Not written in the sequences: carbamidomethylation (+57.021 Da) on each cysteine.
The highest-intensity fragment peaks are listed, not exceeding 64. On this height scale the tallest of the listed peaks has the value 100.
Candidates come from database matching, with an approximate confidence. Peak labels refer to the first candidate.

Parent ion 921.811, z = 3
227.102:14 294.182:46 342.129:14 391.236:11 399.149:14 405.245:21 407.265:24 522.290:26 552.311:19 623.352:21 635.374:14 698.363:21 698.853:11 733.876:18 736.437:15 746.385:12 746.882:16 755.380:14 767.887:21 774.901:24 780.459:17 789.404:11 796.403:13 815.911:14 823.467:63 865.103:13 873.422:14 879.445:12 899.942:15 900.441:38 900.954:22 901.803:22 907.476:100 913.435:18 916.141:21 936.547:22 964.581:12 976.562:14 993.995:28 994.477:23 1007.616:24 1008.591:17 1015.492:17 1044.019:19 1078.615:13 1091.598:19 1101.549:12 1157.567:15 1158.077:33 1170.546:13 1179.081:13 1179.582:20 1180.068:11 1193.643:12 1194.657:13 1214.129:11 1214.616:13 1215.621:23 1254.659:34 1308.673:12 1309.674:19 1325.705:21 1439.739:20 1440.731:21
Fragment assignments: y2 294.18; int(YVK) 391.24; y3 407.27; y4 522.29; y5 635.37; b13-H2O++ 746.39; b13-H2O++ iso1 746.88; b13++ 755.38; precursor-NH3+++ 916.14; y8 976.56; y17++ 994.00; b17++ 1015.49; y9 1091.60; y19++ 1101.55; b20-NH3++ 1170.55; b20++ 1179.08; b20++ iso1 1179.58; y10 1254.66; y11-NH3 1308.67; y11-NH3 iso1 1309.67; y11 1325.71; y12 1439.74; y12 iso1 1440.73
Best candidate: [Carbamyl]-KYVKNTHATTHNAYDLEVIDIFK, probability 99%
Modifications: carbamylation on the N-terminus
Cleavages seen: 12 of 22
Protein: Poly [ADP-ribose] polymerase 1 (PARP1, P09874)
Species: Homo sapiens
Residues whose order the peaks leave open: K1-K4, N5-T6, H7-H11, L16-E17, F22-K23

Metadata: The sample comes from Homo sapiens. Recorded for this sample: strain: LoVo. Protein digestion was performed with trypsin. Peptide fragmentation: HCD.